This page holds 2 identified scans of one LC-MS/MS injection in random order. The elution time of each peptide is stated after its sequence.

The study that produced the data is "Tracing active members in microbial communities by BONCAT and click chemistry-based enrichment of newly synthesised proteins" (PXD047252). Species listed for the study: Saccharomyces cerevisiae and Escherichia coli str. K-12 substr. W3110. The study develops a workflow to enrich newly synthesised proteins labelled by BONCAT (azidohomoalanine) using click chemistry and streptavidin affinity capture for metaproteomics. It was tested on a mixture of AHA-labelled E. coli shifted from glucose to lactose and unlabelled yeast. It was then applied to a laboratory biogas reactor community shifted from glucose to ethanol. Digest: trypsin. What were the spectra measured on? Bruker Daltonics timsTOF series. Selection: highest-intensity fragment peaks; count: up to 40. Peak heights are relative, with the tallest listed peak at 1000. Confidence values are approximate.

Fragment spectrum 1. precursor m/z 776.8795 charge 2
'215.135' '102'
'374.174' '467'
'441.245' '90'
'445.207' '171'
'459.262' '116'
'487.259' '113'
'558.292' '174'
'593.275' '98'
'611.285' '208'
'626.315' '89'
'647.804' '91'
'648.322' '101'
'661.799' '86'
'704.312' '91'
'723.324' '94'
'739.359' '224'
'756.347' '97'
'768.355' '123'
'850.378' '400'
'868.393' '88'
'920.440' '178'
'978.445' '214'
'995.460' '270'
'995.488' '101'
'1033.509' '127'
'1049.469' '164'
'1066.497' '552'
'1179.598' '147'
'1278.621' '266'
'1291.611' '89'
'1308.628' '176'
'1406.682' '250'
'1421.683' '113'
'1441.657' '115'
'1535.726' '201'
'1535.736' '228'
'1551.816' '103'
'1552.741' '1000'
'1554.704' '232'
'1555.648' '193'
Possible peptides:
1. LMEIAQQQHAQQQ [very strong, 99%]
Labelled peaks: b3 (374.174) | IAQQ internal (441.245) | a4 (459.262) | b4 (487.259) | b5 (558.292) | y5 (611.285) | y6 (739.359) | prec-NH3^2+ (768.355) | y7-NH3 (850.378) | y8-NH3 (978.445) | y8 (995.460) | y9-NH3 (1049.469) | y9 (1066.497) | y10 (1179.598) | b11 (1278.621) | y11-NH3 (1291.611) | y11 (1308.628) | b12 (1406.682) | y12-H2O (1421.683) | prec (1552.741)
RT (min): 20.7

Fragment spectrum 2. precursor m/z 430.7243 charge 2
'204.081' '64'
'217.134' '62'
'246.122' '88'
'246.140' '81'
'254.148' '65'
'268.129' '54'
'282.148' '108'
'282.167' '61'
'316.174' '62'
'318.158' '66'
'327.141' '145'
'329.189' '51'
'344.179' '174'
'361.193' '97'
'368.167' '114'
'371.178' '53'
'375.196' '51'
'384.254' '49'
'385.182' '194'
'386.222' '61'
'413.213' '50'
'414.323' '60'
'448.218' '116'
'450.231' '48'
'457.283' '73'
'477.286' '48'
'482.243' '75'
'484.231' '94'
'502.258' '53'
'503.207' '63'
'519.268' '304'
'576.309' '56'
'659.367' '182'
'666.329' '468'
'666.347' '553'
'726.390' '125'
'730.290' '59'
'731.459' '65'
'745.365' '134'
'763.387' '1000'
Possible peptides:
1. PPFASWR [very strong, 99%]
Labelled peaks: y2 (361.193) | b4 (413.213) | y3 (448.218) | b5-H2O (482.243) | y4 (519.268) | y5 (666.329) | y6-H2O (745.365) | y6 (763.387)
RT (min): 27.1